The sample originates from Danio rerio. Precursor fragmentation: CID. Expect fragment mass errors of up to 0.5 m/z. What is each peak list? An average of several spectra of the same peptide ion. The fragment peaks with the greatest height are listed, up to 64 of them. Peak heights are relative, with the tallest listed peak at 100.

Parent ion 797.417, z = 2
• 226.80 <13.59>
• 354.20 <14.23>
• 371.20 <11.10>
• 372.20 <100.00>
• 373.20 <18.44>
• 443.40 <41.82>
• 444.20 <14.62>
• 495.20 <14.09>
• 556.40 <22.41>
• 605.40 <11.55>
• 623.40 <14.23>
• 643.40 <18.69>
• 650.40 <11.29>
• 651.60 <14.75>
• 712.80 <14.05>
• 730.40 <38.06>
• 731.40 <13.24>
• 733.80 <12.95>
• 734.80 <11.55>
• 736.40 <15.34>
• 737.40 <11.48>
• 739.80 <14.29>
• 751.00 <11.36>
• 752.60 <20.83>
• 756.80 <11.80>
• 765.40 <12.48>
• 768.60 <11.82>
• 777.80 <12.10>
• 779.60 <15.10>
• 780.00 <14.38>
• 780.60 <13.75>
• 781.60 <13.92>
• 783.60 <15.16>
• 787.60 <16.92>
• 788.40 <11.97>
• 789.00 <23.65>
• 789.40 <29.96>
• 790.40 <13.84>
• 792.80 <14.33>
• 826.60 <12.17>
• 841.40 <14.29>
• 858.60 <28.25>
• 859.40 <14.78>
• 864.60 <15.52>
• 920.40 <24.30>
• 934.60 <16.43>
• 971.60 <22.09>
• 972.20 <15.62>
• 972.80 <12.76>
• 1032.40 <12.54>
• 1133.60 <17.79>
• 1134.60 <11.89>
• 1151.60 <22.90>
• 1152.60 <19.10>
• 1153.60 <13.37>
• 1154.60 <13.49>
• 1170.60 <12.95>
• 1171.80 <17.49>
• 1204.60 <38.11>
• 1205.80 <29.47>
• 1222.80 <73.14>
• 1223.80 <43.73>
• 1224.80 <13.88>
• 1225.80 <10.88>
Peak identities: y4 = 372.20, b11 = 1222.80, b11 isotope = 1223.80, y5 = 443.40, b11-H2O = 1204.60, y8 = 730.40, y9 = 858.60, b10 = 1151.60, y6 = 556.40, y10 = 971.60, b10 isotope = 1152.60, y7 = 643.40, y4 isotope = 373.20, b10-H2O = 1133.60, b7 = 864.60, b6 = 736.40, y9 isotope = 859.40, y5 isotope = 444.20, y4-H2O = 354.20, b5 = 623.40, b4 = 495.20, y8 isotope = 731.40, y12 = 1170.60, b5-H2O = 605.40, y13 2+ = 650.40
Candidate: FFEAQLQSSLAPGAK (confident, 99%)
Modified residues: none; Chemical formula: C73H112N18O22; Calculated mass: 1592.8199 Da; Intensity explained: 53%; Cleavages seen: 10 of 14; Residues whose order the peaks leave open: P12-K15